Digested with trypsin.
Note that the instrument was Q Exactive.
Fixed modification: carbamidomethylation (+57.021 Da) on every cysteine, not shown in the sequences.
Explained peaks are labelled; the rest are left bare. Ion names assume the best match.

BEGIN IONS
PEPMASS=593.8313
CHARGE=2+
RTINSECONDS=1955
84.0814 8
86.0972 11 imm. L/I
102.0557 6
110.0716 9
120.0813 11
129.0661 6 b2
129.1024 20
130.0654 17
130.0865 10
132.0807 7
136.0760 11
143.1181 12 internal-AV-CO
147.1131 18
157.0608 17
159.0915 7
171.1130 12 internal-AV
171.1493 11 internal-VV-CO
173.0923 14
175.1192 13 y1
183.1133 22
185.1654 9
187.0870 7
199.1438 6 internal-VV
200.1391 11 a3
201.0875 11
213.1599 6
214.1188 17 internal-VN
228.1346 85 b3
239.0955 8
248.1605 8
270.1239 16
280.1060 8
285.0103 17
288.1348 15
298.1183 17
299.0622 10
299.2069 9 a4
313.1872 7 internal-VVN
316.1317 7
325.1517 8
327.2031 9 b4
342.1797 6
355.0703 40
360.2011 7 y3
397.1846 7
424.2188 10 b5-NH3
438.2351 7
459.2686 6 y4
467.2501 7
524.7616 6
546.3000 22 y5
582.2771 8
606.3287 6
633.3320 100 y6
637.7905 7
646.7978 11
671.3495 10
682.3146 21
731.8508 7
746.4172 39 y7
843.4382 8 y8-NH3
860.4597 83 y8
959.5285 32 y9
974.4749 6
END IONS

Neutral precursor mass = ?
That works out to 1185.648 Da: (m/z − 1.00728) × 2.

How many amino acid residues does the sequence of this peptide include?
It contains 12 residues.

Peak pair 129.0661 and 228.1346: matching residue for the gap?
Delta = 99.0685; match: valine (V) (residue mass 99.0684).

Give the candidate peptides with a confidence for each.
GAVVNISSVNAR
Certainty: 99%

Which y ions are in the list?
y1, y3, y4, y5, y6, y7, y8 and y9.

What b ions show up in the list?
b2, b3 and b4.

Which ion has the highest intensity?
The peak at m/z 633.3320 is y6: the last 6 residues (SSVNAR), charge 1+.

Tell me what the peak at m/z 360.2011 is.
For m/z 360.2011, the assignment is y3: the last 3 residues (NAR), charge 1+.